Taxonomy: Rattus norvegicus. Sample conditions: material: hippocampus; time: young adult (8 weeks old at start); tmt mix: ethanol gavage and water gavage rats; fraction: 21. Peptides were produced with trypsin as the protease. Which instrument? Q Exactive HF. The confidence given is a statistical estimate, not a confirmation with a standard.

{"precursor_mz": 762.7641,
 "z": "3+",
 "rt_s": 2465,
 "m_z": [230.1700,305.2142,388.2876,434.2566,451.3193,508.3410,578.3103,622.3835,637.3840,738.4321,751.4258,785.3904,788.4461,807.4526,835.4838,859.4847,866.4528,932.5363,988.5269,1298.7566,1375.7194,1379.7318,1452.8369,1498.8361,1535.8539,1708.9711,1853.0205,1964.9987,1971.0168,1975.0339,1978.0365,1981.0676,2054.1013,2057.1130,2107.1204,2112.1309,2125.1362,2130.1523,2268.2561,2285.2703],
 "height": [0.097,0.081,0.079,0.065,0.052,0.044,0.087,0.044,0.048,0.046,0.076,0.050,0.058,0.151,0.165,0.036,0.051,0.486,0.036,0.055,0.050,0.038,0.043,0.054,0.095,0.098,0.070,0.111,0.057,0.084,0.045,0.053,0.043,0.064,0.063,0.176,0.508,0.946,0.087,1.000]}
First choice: [+304.2071]-EGSPLAEK[+304.2071]DENGK[+304.2071]
Confidence: 99%
Molecular formula: C80[13C]21H167N19[15N]6O33 | Calculated mass: 2285.2685 Da | Mass error: +0.9 ppm | Intensity explained: 18% | Cleavages seen: 10 of 12 | Residues whose order the peaks leave open: G2-S3, P4-L5
Identified fragments: 1708.9711 (y10) | 1535.8539 (b9) | 578.3103 (b3) | 305.2142 (cleaved tag) | 751.4258 (y4) | 1853.0205 (y12) | 434.2566 (b1) | 788.4461 (b5) | 1298.7566 (y6) | 1498.8361 (y8) | 451.3193 (y1) | 866.4528 (y5) | 508.3410 (y2) | 622.3835 (y3) | 988.5269 (b7) | 859.4847 (b6)